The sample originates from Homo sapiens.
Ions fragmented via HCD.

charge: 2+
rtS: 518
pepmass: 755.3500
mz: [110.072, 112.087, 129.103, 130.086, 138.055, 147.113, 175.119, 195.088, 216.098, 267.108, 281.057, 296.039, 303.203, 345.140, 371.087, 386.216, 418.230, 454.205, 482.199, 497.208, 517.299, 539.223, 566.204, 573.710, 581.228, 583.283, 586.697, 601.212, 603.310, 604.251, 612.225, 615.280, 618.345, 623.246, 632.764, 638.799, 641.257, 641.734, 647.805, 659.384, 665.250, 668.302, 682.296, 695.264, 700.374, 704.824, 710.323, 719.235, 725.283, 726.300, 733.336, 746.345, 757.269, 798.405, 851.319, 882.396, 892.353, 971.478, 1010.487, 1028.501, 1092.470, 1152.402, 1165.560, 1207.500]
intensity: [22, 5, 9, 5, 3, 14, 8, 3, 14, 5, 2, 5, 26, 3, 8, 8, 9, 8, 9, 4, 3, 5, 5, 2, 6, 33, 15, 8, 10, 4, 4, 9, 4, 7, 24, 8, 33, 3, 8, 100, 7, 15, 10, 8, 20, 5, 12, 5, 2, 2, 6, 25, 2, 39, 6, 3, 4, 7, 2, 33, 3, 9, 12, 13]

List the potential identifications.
{"TNEHGSEHTVDGVK": "secure, 99%"}

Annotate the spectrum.
1028.501 y10 | 583.283 y11(2+) | 303.203 y3 | 746.345 precursor-H2O(2+) | 632.764 b12(2+) | 110.072 imm. H | 147.113 y1 | 216.098 b2 | 1207.500 b11 | 1165.560 y11 | 682.296 b13(2+) | 482.199 b4 | 129.103 y1-H2O | 418.230 y4 | 638.799 y12-H2O(2+) | 647.805 y12(2+) | 454.205 a4 | 971.478 y9 | 267.108 EH internal | 130.086 y1-NH3 | 704.824 y13(2+) | 539.223 b5 | 892.353 b8 | 618.345 y6 | 604.251 b11(2+) | 497.208 b9(2+) | 1092.470 b10 | 345.140 b3 | 517.299 y5 | 195.088 HG internal | 1010.487 y10-H2O

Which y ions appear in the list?
y1, y3, y4, y5, y6, y9, y10, y11, y12 and y13.